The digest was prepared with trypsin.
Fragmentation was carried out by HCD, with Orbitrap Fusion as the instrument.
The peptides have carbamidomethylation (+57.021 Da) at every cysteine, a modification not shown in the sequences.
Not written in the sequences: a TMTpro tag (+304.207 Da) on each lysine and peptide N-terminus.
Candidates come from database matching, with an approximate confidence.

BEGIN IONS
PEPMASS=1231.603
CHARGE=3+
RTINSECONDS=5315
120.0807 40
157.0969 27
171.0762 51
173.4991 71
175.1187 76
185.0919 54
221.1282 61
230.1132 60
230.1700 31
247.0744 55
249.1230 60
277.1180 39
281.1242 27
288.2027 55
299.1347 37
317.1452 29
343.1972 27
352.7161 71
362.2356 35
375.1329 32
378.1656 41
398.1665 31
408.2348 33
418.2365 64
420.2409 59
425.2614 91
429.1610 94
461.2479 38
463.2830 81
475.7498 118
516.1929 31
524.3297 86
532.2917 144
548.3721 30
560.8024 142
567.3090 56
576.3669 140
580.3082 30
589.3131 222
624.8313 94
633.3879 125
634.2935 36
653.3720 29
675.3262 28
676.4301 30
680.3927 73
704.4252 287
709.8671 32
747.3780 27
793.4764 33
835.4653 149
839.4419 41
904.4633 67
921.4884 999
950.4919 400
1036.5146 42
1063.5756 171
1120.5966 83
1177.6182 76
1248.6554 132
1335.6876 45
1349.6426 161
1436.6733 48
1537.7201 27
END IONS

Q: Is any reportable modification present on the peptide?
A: Nope.

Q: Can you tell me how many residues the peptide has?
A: Length: 33 residues.

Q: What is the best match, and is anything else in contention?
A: {"GTLGAMDLGGASTQITFETTSPSEDPGNEVHLR": 0.99}

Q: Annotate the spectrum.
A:
921.4884: y8
950.4919: b7
704.4252: b5
1063.5756: b8
1349.6426: y12
835.4653: b6
576.3669: b3
1248.6554: b11
633.3879: b4
429.1610: int. PSED
425.2614: y3
524.3297: y4
1120.5966: b9
463.2830: b2
175.1187: y1
1177.6182: b10
904.4633: y8-NH3
221.1282: int. TF-CO
230.1132: int. TQ
249.1230: int. TF
288.2027: y2
247.0744: int. MD
185.0919: int. SP
1436.6733: y13
1335.6876: b12
1036.5146: y9
378.1656: int. TFE
120.0807: immonium F
277.1180: int. FE
461.2479: y8^2
299.1347: int. STQ-H2O
634.2935: int. PGNEVH
362.2356: b1
408.2348: y3-NH3
375.1329: int. GAMD
398.1665: int. PGNE
676.4301: a5
548.3721: a3
317.1452: int. STQ
653.3720: y5
675.3262: y12^2
157.0969: int. SP-CO
1537.7201: y14
343.1972: int. TQI

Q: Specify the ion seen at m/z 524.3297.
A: m/z 524.3297 is identified as y4, representing the last 4 residues (VHLR), charge 1+.

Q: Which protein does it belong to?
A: Ectonucleoside triphosphate diphosphohydrolase 2 (Entpd2, O35795), residues 195 to 227 (not unique: other genes encoding it, 1).